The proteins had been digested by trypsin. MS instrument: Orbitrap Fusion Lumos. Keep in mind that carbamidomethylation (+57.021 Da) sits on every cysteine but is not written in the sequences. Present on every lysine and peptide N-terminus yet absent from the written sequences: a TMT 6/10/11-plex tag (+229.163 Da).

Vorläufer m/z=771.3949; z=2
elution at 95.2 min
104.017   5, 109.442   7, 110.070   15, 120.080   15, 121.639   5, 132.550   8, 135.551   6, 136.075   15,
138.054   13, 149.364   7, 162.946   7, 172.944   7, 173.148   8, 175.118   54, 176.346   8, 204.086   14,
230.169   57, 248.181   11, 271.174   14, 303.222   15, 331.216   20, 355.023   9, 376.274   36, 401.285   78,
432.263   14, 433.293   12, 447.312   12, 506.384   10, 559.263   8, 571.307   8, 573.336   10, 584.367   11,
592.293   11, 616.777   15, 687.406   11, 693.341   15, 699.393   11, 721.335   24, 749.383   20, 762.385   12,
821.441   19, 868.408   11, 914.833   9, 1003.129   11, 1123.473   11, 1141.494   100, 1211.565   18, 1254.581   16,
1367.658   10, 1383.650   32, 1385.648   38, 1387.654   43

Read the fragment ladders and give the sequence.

The precursor has m/z 771.3949 and charge 2+, which gives a neutral mass of 1540.775 Da.

y fragments, read from the C-terminus, starting with one water and one proton (19.018):
y1 175.118: +156.100 = R
y3 401.285: +226.167 = perhaps L/I + L/I
y5 573.336: +172.051 = maybe D + G; order not shown
y7 821.441: +248.105 = maybe F + T; order not shown
y? 1211.565: +390.124 = residues not identified by this step
MH+ exceeds the last y ion by 330.22, corresponding to T with the terminal +229.16

b series, read from the N-terminus, starting from a proton (1.007):
b1 331.216: +330.209 = T with the terminal +229.16
b2 432.263: +101.047 = T
b3 592.293: +160.030 = C(+57.02)
b4 721.335: +129.042 = E
b5 868.408: +147.073 = F
b? 1141.494: +273.086 = residues not identified by this step
b? 1254.581: +113.087 = L/I
b? 1367.658: +113.077 = L/I
Spacing between the final b ion and MH+ minus water: 156.11 = R

Given the precursor mass, the b ion at 868.408 and the y ion at 573.336 break bonds that are 101.05 apart: T

From these steps alone: TTCEFT[172.051 Da]LLR. Read L as L or I.

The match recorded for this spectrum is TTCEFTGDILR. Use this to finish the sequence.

GD accounts for the 172.051 gap (calc. 172.048).
Peptide mass: 1540.776 Da (calculated).

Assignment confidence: 0.99
Peak assignments:
  120.08 F immonium
  175.12 y1
  230.17 whole tag
  271.17 y2-NH3
  303.22 a1
  331.22 b1
  401.29 y3
  432.26 b2
  573.34 y5
  592.29 b3
  693.34 a4
  721.34 b4
  762.39 parent-H2O(2+)
  821.44 y7
  868.41 b5
  1141.49 b8
  1211.57 y10
  1254.58 b9
  1367.66 b10